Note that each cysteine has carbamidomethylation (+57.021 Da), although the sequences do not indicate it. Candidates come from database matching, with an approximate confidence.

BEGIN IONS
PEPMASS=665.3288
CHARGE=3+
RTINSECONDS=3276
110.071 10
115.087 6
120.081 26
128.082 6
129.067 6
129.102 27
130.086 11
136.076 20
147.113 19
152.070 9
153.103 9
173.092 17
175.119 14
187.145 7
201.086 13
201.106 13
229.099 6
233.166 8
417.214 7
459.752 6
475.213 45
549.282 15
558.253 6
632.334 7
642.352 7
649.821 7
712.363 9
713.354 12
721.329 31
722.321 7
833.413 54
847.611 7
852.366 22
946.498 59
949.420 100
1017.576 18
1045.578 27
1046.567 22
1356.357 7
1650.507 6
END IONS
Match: LYRTSPDLVPMGDWTSR (probable)
PTMs: none; Elemental formula: C88H136N24O27S; Monoisotopic mass: 1992.9727 Da; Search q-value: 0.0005; Measured neutral mass: 1992.965 Da; Order not fixed by the main ion series: L1-D7, G12-D13, W14-S16
Labelled peaks: 175.119 = y1; 549.282 = y4; 721.329 = y6; 852.366 = y7; 949.420 = y8; 475.213 = y8 2+; 833.413 = b7; 417.214 = b7 2+; 946.498 = b8; 1045.578 = b9; 1017.576 = a9; 201.106 = internal PM-CO; 229.099 = internal PM; 136.076 = imm(Y)

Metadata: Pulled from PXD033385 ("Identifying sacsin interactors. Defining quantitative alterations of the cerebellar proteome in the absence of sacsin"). The study covers Homo sapiens and Mus musculus. Sample conditions: strain: C57BL/6; material: cerebellum; genotype: wild type; extract: whole tissue lysate (8 M urea); method: Orbitrap Exploris 480. Digestion: trypsin. Frag. method: HCD.